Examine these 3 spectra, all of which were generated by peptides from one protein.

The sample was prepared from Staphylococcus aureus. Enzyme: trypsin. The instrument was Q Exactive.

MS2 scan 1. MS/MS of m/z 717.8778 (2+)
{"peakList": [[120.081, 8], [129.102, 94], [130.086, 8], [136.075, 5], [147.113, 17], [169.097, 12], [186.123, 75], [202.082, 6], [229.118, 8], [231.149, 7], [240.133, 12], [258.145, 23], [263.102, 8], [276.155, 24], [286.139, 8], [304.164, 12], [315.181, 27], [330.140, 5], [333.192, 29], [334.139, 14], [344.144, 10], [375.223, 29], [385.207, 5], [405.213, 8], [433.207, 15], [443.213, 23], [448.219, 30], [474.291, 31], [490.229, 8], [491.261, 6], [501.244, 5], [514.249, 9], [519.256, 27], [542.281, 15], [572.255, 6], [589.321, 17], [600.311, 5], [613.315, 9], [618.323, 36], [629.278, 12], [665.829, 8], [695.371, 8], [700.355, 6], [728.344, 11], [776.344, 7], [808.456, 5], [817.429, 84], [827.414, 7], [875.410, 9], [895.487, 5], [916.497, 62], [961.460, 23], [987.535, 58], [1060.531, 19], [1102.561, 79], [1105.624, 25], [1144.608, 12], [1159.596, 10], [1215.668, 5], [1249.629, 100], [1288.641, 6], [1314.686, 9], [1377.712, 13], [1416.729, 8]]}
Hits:
- GKFDAVVEDVVEK [confident]
Interpreted peaks:
- Imm-F, 120.081
- y1-H2O, 129.102
- y1-NH3, 130.086
- y1, 147.113
- b2-NH3, 169.097
- b2, 186.123
- internal-VE, 229.118
- y2-H2O, 258.145
- internal-FD, 263.102
- y2, 276.155
- internal-DAV, 286.139
- b3-H2O, 315.181
- b3, 333.192
- internal-FDA, 334.139
- internal-VED, 344.144
- y3, 375.223
- internal-DAVV, 385.207
- internal-FDAV, 433.207
- internal-VVED, 443.213
- b4, 448.219
- y4, 474.291
- a5, 491.261
- b5-H2O, 501.244
- b5, 519.256
- y5, 589.321
- b6-H2O, 600.311
- b6, 618.323
- y7, 817.429
- y8, 916.497
- b9, 961.460
- y9, 987.535
- b10, 1060.531
- y10, 1102.561
- b11, 1159.596
- y11, 1249.629
- b12, 1288.641
- y12, 1377.712

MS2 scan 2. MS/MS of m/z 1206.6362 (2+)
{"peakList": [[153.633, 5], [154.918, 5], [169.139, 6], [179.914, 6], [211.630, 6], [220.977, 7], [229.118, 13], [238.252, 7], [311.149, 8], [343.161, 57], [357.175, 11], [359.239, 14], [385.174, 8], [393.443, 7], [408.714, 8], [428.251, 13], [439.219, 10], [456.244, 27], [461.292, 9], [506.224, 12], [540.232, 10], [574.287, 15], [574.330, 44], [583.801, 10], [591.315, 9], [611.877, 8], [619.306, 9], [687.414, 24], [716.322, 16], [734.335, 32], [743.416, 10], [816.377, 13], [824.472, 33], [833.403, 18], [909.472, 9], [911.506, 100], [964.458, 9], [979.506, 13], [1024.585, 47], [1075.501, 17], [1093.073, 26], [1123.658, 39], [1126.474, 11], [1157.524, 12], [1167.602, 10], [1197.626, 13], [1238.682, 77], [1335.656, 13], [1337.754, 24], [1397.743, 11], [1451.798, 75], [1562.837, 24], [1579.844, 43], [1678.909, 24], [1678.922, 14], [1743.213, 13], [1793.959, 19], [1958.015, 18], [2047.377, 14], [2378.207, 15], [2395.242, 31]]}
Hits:
- VENLYDVQNVDVISHINTALR [probable]
Interpreted peaks:
- b2, 229.118
- b3, 343.161
- internal-ENL, 357.175
- y3, 359.239
- a4, 428.251
- b4-NH3, 439.219
- b4, 456.244
- internal-NLYD, 506.224
- y5, 574.330
- a5, 591.315
- b5, 619.306
- y6, 687.414
- b6-H2O, 716.322
- b6, 734.335
- b7-NH3, 816.377
- y7, 824.472
- b7, 833.403
- y8, 911.506
- y9, 1024.585
- b9, 1075.501
- y10, 1123.658
- parent-H2O²⁺, 1197.626
- y11, 1238.682
- y12, 1337.754
- y13, 1451.798
- y14-NH3, 1562.837
- y14, 1579.844
- y15, 1678.922
- y16, 1793.959

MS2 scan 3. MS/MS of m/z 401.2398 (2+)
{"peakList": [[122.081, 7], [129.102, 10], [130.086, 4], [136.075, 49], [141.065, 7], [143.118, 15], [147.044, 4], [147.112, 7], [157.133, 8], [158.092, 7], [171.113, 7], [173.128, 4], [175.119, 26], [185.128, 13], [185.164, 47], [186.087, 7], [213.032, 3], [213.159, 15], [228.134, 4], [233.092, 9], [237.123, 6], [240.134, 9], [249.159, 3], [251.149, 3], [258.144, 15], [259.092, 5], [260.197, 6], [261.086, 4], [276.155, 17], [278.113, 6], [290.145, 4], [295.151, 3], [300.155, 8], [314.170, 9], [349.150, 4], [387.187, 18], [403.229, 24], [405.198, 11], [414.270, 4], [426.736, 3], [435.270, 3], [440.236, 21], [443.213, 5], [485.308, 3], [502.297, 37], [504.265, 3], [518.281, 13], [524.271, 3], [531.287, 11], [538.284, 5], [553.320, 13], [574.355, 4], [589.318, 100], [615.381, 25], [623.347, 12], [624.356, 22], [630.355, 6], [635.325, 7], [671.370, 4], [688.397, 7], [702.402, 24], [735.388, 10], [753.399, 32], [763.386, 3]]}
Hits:
- VIALEEK [confident]
Interpreted peaks:
- y1-H2O, 129.102
- y1-NH3, 130.086
- y1, 147.112
- a2, 185.164
- b2, 213.159
- y2-H2O, 258.144
- y2, 276.155
- internal-ALE, 314.170
- y3-H2O, 387.187
- y3, 405.198
- internal-ALEE, 443.213
- y4, 518.281
- y5, 589.318
- y6, 702.402
Probably co-isolated: YNAVEAIQHR, charge 3, m/z 400.88; its peaks: y1 175.119, b2 278.113, b3 349.150, y3 440.236, y4 553.320, y5 624.356, y6 753.399

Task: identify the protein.
Protein translocase subunit SecA 1 (secA1, Q99VM2).

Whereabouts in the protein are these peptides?
VIALEEK (25-31), VENLYDVQNVDVISHINTALR (281-301), GKFDAVVEDVVEK (419-431).

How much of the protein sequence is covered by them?
Coverage: 41 of 843 residues, 5%.